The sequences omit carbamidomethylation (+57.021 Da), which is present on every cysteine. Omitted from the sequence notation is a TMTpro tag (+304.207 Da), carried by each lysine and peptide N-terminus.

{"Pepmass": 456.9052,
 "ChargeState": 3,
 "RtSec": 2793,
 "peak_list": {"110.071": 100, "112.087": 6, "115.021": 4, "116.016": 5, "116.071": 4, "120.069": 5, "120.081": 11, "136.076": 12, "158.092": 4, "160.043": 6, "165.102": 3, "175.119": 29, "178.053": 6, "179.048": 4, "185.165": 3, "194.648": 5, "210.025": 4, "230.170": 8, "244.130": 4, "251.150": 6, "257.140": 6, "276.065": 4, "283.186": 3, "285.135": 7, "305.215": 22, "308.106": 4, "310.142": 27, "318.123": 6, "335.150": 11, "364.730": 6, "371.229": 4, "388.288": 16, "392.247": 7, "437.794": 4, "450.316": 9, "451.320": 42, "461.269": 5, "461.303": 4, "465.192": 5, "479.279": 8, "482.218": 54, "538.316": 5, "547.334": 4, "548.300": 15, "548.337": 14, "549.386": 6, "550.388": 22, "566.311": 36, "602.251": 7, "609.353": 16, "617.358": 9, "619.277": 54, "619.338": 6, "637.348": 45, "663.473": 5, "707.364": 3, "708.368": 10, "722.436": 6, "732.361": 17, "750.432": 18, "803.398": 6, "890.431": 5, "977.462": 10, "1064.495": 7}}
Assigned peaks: y1 at 175.119; y2 at 335.150; y3 at 482.218; y4 at 619.277; y4++ at 310.142; y5 at 732.361; y6 at 803.398; y7 at 890.431; y8 at 977.462; b1 at 392.247; b2 at 479.279; b3 at 566.311; b4 at 637.348; b5 at 750.432; y1-NH3 at 158.092; y2-NH3 at 318.123; y3-NH3 at 465.192; y4-NH3 at 602.251; b2-H2O at 461.269; b3-H2O at 548.300; b4-H2O at 619.338; a3 at 538.316; a4 at 609.353; a5 at 722.436; int LH at 251.150; int HF-CO at 257.140; int HF at 285.135; int FC at 308.106; immonium H at 110.071; immonium R-NH3 at 112.087; immonium F at 120.081; whole tag at 305.215
Candidate: SSSALHFCR
Conf.: 0.99
Other contenders: none close
Monoisotopic mass: 1367.6941 Da
Bond coverage: 8 of 8
Organism: Mus musculus
Stretches of unproven order: none

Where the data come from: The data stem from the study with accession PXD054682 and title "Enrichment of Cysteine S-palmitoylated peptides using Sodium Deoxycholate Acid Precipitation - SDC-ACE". The study's record names Acyrthosiphon pisum and Mus musculus. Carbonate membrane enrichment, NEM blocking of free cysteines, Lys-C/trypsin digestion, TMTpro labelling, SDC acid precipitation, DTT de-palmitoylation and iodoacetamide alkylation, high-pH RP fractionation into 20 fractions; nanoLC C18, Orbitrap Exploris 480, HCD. Recorded for this sample: material: tissue membrane protein fraction (pooled TMT mix of six tissues); tmt channels: kidney, heart, brain, liver, brown adipose tissue, white adipose tissue (2 replicates each), tissue mixture; extract: SDC-ACE enriched de-palmitoylated peptides; method: TMTpro labelling, high pH RP fractionation, Orbitrap Exploris 480, HCD; fraction: high pH fraction 04. Protease used: trypsin. The peptide ions were fragmented by HCD.